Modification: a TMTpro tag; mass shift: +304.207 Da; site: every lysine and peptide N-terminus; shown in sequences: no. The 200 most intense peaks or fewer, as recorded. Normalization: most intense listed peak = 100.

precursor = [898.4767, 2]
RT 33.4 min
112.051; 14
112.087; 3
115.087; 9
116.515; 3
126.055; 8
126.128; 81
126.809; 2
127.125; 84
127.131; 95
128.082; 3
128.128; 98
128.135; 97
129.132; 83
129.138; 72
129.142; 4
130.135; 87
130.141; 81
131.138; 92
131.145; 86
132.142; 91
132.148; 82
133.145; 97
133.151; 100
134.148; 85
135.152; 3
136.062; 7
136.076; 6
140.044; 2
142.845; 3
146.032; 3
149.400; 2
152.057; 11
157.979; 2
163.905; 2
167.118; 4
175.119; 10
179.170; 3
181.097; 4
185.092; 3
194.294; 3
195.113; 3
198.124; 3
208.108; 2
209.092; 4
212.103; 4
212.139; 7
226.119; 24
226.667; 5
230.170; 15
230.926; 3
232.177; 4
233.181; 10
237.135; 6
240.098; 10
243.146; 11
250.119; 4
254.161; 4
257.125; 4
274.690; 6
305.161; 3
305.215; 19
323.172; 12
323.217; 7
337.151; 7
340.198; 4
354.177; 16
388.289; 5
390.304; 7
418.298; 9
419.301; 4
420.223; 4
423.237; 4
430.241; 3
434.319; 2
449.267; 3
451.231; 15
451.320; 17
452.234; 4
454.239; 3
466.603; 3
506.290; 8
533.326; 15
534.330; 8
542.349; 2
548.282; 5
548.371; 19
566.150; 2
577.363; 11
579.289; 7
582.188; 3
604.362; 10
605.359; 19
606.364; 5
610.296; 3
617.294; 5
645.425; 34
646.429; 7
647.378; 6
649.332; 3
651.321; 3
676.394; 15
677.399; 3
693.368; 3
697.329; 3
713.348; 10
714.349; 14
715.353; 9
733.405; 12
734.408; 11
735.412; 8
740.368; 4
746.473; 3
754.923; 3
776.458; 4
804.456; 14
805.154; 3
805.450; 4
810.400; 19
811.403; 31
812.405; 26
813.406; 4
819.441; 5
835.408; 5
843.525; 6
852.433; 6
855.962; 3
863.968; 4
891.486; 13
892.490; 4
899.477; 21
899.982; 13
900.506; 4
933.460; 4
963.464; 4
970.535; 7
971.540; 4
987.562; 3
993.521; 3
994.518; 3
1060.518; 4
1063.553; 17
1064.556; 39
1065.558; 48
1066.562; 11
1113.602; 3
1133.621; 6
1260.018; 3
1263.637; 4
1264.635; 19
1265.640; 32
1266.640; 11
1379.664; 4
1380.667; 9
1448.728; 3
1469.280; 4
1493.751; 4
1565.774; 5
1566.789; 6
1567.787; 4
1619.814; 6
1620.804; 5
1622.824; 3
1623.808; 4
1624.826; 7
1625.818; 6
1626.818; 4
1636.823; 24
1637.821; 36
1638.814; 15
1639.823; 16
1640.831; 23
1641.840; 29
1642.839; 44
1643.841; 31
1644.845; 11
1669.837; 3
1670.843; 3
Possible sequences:
1. LDAEPRPPPTQEAA: probable, 90%
PTMs: only the fixed ones
Elemental formula: C72[13C]7H127N19[15N]2O26
Calculated mass: 1794.9437 Da
Precursor error: -2.7 ppm
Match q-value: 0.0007
Order not shown by the fragments: P5-R6, P8-A14
Labelled peaks:
* 112.087 = imm R-NH3
* 126.128 = reporter ion
* 127.125 = reporter ion
* 127.131 = reporter ion
* 128.128 = reporter ion
* 128.135 = reporter ion
* 129.132 = reporter ion
* 129.138 = reporter ion
* 129.142 = reporter ion
* 130.135 = reporter ion
* 130.141 = reporter ion
* 131.138 = reporter ion
* 131.145 = reporter ion
* 132.142 = reporter ion
* 132.148 = reporter ion
* 133.145 = reporter ion
* 133.151 = reporter ion
* 134.148 = reporter ion
* 135.152 = reporter ion
* 305.215 = tag ion
* 390.304 = a1
* 418.298 = b1
* 419.301 = b1 iso1
* 533.326 = b2
* 534.330 = b2 iso1
* 604.362 = b3
* 713.348 = y7
* 733.405 = b4
* 734.408 = b4 iso1
* 735.412 = b4 iso2
* 810.400 = y8
* 1063.553 = y10
* 1263.637 = y12

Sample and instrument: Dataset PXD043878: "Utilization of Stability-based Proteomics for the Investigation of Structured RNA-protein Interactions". The origin of the sample is Homo sapiens. The sample: strain: LNCaP; material: nuclear lysate. Proteolysis was carried out with trypsin. For these measurements the instrument was Orbitrap Exploris 480 and fragmentation was done by HCD.